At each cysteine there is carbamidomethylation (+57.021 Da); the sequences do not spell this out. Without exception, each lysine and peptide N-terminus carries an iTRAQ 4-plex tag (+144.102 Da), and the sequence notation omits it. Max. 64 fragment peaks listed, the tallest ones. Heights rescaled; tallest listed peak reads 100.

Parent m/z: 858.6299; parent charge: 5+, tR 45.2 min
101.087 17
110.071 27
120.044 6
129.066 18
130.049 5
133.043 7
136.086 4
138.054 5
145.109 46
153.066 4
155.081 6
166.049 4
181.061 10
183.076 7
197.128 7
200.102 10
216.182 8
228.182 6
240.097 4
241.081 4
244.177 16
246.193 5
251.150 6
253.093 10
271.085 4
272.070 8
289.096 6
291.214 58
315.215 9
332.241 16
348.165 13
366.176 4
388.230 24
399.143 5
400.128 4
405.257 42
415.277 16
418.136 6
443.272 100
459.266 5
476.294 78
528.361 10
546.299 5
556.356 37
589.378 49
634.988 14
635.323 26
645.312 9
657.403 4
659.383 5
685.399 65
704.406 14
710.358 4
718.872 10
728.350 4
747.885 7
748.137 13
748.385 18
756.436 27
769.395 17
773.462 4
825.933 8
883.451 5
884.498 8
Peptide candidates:
1. VAQLEAQCQEPCKDTVQIHDITGKDCQDIANK, probability 99%
Modifications: only the fixed ones | Formula: C168[13C]12H298N50[15N]4O60S3 | Calculated mass: 4288.1373 Da | Precursor mass error: -5.6 ppm | Intensity explained: 79% | Bond coverage: 17 of 31 | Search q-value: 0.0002 | Protein: Fibrinogen gamma chain (FGG, P02679) | Location: 154-185 | Precursor neutral mass: 4288.113 Da | Stretches of unproven order: C8-I18, G23-Q27
Explained peaks: {"y1+": 291.21, "y2+": 405.26, "y3+": 476.29, "y4+": 589.38, "y5+": 704.41, "y10++": 718.87, "y11++": 769.40, "y12++": 825.93, "y13++": 883.45, "y14+++": 634.99, "b1+": 244.18, "b2+": 315.22, "b3+": 443.27, "b4+": 556.36, "b5+": 685.40, "b6+": 756.44, "b7+": 884.50, "y2-NH3+": 388.23, "y3-NH3+": 459.27, "y10-NH3++": 710.36, "a1+": 216.18, "a3+": 415.28, "a4+": 528.36, "a5+": 657.40, "internal AQ": 200.10, "internal IH": 251.15, "internal HD": 253.09, "internal QC": 289.10, "internal IHD": 366.18, "internal CQE-H2O": 400.13, "internal CQE": 418.14, "internal TGKD": 546.30, "internal PCKD": 645.31, "immonium H": 110.07, "immonium C(cam)": 133.04, "intact tag": 145.11, "y14+++ 13C": 635.32}

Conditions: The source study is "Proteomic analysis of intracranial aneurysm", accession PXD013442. organism=Homo sapiens. Recorded for this sample: material: brain vessel tissue; groups in itraq mix: control and three intracranial aneurysm subgroups (pooled). Proteolysis: trypsin. The measurements used LTQ Orbitrap as the mass spectrometer and HCD for fragmentation.